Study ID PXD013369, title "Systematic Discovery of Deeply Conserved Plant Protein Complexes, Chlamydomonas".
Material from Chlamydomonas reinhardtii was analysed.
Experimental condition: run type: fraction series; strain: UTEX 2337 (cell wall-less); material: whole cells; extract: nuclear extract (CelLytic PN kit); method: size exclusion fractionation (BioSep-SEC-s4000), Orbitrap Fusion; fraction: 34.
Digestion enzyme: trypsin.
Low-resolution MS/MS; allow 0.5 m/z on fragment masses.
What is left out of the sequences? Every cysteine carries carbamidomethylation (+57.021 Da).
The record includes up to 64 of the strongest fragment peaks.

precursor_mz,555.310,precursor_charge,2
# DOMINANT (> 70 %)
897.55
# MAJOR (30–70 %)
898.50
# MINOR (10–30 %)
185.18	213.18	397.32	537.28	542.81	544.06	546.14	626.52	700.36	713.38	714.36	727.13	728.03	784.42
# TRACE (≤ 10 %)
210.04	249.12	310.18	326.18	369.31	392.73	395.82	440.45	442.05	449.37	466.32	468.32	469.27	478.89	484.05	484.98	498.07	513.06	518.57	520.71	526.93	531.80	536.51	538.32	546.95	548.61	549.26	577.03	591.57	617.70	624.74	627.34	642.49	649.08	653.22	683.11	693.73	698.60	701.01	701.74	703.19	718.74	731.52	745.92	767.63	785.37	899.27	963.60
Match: IVLASASSAYK (confidence 0.99)
Chemical formula: C50H84N12O16; Monoisotopic mass: 1108.6128 Da; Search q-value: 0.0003; Protein match: Protein pelota homolog (CHLRE_09g388615v5, A0A2K3DDX8); Precursor neutral mass: 1108.605 Da; Stretches of unproven order: I1-V2, A6-S7, S8-A9
Assignments:
a2 185.18
b2 213.18
y2 310.18
b3 326.18
a4 369.31
y8^2+ 392.73
b4 397.32
y9^2+ 449.37
b5-18 466.32
y4 468.32
y5-18 or b6-18 537.28
parent-18^2+ 546.14
y6 626.52
y6 isotope 627.34
b7 642.49
y7 713.38
y7 isotope 714.36
y8 784.42
y8 isotope 785.37
y9 897.55
y9 isotope 898.50
b10 963.60